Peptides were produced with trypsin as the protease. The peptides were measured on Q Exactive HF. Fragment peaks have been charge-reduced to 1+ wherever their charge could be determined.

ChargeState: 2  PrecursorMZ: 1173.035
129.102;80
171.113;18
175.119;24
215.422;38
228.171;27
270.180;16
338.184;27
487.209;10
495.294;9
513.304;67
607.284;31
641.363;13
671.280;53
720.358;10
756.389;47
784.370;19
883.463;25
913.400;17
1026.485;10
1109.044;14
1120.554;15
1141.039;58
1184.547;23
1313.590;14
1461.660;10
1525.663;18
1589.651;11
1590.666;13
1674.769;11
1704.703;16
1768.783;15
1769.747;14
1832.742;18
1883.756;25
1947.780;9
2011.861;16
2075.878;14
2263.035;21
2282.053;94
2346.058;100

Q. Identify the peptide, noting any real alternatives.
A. GLVKDGADM[Oxidation]EEGTLEIGM[Oxidation]EYR
Confidence: 99%

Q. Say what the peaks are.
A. y1 (175.119), y2 (338.184), y5 (671.280), y6 (784.370), y7 (913.400), y8 (1026.485), y10 (1184.547), y11 (1313.590), y13 (1589.651), y14 (1704.703), y16 (1832.742), y17 (1947.780), y18 (2075.878), b2 (171.113), b3 (270.180), b5 (513.304), b7 (641.363), b8 (756.389), b16 (1674.769), y5-64 (607.284), y10-64 (1120.554), b5-18 (495.294), parent-64^2 (1141.039), VK internal (228.171), y13 iso1 (1590.666)

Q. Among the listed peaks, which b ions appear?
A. b2, b3, b5, b7, b8 and b16.

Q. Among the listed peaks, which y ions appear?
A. y1, y2, y5, y6, y7, y8, y10, y11, y13, y14, y16, y17 and y18.

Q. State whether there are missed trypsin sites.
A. Missed cleavages: 1; C-terminal to K4.